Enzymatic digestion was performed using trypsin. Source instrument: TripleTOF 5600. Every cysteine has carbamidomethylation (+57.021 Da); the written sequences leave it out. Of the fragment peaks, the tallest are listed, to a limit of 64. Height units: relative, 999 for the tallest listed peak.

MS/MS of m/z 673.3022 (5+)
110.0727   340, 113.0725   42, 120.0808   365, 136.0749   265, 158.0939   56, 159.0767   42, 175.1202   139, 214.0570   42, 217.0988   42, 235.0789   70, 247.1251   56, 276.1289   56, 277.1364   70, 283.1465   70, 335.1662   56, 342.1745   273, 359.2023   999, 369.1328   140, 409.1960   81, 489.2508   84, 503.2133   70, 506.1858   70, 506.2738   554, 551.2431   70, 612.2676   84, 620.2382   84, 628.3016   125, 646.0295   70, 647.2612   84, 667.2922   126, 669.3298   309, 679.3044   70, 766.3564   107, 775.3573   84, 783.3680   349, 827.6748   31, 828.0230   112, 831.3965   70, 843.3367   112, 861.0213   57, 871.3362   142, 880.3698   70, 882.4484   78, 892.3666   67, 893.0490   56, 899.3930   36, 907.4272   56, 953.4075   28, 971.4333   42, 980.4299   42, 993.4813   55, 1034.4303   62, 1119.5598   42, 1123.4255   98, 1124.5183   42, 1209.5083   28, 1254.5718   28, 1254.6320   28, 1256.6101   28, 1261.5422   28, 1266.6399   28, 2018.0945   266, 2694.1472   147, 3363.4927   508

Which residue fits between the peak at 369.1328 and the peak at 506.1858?
Observed 137.0530, residue mass 137.0589, matched to histidine (H).

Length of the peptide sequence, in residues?
It has 27 residues.

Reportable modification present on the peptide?
Yes. Reportable: oxidation on M12.

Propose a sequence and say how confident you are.
CAHHNNHHDGLM[Oxidation]NFIHRDEEVNYFPSR
Match confidence: very strong
Other possibilities: nothing close

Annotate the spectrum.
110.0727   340 imm. H, 113.0725   42 ?, 120.0808   365 imm. F, 136.0749   265 imm. Y, 158.0939   56 y1-NH3, 159.0767   42 ?, 175.1202   139 y1, 214.0570   42 ?, 217.0988   42 ?, 235.0789   70 ?, 247.1251   56 ?, 276.1289   56 ?, 277.1364   70 ?, 283.1465   70 ?, 335.1662   56 y5²⁺, 342.1745   273 y3-NH3, 359.2023   999 y3, 369.1328   140 b3, 409.1960   81 int. HRD, 489.2508   84 y4-NH3, 503.2133   70 ?, 506.1858   70 b4, 506.2738   554 y4, 551.2431   70 ?, 612.2676   84 ?, 620.2382   84 b5, 628.3016   125 ?, 646.0295   70 ?, 647.2612   84 b11²⁺, 667.2922   126 ?, 669.3298   309 y5, 679.3044   70 ?, 766.3564   107 y6-NH3, 775.3573   84 ?, 783.3680   349 y6, 827.6748   31 b20³⁺, 828.0230   112 ?, 831.3965   70 y13²⁺, 843.3367   112 a7, 861.0213   57 ?, 871.3362   142 b7, 880.3698   70 ?, 882.4484   78 y7, 892.3666   67 ?, 893.0490   56 ?, 899.3930   36 ?, 907.4272   56 ?, 953.4075   28 ?, 971.4333   42 ?, 980.4299   42 ?, 993.4813   55 y8-H2O, 1034.4303   62 b25³⁺, 1119.5598   42 ?, 1123.4255   98 b9, 1124.5183   42 ?, 1209.5083   28 ?, 1254.5718   28 ?, 1254.6320   28 ?, 1256.6101   28 ?, 1261.5422   28 ?, 1266.6399   28 ?, 2018.0945   266 ?, 2694.1472   147 b22, 3363.4927   508 ?

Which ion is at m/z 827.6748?
The ion observed at m/z 827.6748 is b20³⁺. It represents the first 20 residues (CAHHNNHHDGLMNFIHRDEE), charge 3+.

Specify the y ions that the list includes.
y1, y3, y4, y5, y6, y7 and y13.